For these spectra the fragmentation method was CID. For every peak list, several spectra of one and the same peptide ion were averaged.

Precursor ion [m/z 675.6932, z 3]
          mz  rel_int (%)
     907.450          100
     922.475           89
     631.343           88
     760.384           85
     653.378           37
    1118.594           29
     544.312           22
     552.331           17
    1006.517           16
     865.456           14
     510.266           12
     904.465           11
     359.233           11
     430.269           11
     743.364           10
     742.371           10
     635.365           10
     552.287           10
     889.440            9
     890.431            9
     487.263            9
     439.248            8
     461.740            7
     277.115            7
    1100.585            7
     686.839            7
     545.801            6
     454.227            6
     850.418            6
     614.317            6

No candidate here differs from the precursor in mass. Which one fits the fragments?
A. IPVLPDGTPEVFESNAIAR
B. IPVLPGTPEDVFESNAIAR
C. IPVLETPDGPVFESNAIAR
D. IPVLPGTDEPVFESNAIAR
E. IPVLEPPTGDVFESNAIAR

C; IPVLETPDGPVFESNAIAR.

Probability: 0.99
Assigned peaks: y3 = 359.23 | y4 = 430.27 | y5 = 544.31 | y6 = 631.34 | y7 = 760.38 | y8 = 907.45 | y8++ = 454.23 | y9 = 1006.52 | y10++ = 552.29 | y13++ = 686.84 | b5 = 552.33 | b6 = 653.38 | b8 = 865.46 | b9 = 922.48 | b11 = 1118.59 | y6-NH3 = 614.32 | y7-H2O = 742.37 | y7-NH3 = 743.36 | y8-H2O = 889.44 | y8-NH3 = 890.43 | b6-H2O = 635.37 | b9-H2O = 904.47 | b11-H2O = 1100.59 | FE internal = 277.12 | PVLE internal = 439.25